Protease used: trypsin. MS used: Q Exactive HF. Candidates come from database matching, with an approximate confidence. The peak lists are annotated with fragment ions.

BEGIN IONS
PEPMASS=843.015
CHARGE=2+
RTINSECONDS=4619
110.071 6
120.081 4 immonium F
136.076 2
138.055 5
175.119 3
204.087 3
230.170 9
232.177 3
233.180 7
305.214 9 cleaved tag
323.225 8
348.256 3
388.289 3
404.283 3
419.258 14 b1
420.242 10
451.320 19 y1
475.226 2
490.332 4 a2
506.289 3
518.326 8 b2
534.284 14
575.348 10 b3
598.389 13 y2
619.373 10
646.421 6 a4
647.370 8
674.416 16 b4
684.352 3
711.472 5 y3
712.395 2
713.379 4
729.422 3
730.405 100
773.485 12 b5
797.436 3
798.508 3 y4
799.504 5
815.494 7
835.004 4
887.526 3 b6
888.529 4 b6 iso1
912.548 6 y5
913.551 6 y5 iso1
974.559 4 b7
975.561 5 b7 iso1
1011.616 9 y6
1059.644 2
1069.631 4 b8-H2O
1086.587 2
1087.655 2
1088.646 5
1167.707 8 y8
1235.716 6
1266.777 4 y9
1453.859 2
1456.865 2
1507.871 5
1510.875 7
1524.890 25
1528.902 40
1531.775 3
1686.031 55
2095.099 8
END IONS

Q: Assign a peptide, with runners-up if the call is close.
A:
* (+304.21)-NVGVVNSLFK(+304.21) (prob. 99%)

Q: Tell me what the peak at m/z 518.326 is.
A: At m/z 518.326 the ion is b2, which denotes the first 2 residues (NV), charge 1+.

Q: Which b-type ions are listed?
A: b1, b2, b3, b4, b5, b6 and b7.

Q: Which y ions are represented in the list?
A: y1, y2, y3, y4, y5, y6, y8 and y9.